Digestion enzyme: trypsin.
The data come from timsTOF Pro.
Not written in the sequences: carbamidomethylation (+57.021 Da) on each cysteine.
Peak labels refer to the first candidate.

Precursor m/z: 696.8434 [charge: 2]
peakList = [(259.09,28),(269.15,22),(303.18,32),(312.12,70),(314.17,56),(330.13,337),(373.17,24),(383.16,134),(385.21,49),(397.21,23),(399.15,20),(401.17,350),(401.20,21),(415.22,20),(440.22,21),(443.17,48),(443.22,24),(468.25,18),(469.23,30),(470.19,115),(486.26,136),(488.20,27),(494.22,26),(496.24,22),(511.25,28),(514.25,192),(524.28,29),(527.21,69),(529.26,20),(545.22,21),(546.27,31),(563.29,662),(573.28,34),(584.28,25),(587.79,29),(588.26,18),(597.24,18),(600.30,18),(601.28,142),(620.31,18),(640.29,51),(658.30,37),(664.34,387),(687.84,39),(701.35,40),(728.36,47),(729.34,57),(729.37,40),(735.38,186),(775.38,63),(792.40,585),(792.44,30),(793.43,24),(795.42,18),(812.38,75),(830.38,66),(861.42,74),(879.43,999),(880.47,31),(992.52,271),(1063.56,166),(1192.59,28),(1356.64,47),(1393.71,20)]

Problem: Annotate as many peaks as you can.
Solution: 303.18 (y_2 +QR), 563.29 (y_4 +PY), 664.34 (y_5 +T), 735.38 (y_6 +A), 792.40 (y_7 +G), 879.43 (y_8 +S), 440.22 (y_8++), 992.52 (y_9 +L), 1063.56 (y_10 +A), 1192.59 (y_11 +E), 330.13 (b_3 +AEE), 401.17 (b_4 +A), 514.25 (b_5 +L), 601.28 (b_6 +S), 658.30 (b_7 +G), 729.34 (b_8 +A), 830.38 (b_9 +T), 546.27 (y_4-NH3), 775.38 (y_7-NH3), 861.42 (y_8-H2O), 587.79 (y_11-H2O++), 312.12 (b_3-H2O), 383.16 (b_4-H2O), 496.24 (b_5-H2O), 640.29 (b_7-H2O), 812.38 (b_9-H2O), 373.17 (a_4), 486.26 (a_5), 573.28 (a_6), 701.35 (a_8), 687.84 (precursor-H2O++), 314.17 (int EAL), 401.20 (int EALS), 443.22 (int EEAL)

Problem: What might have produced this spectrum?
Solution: AEEALSGATPYQR
Posterior probability: 99%
Alternatives: -

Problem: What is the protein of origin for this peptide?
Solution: 3-methylmercaptopropionyl-CoA dehydrogenase (BruAb1_0435, Q57EV3), residues 519 to 531.

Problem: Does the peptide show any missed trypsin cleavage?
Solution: There are none.

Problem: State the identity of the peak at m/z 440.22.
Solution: What appears at m/z 440.22 is y_8++, namely the last 8 residues (SGATPYQR), charge 2+.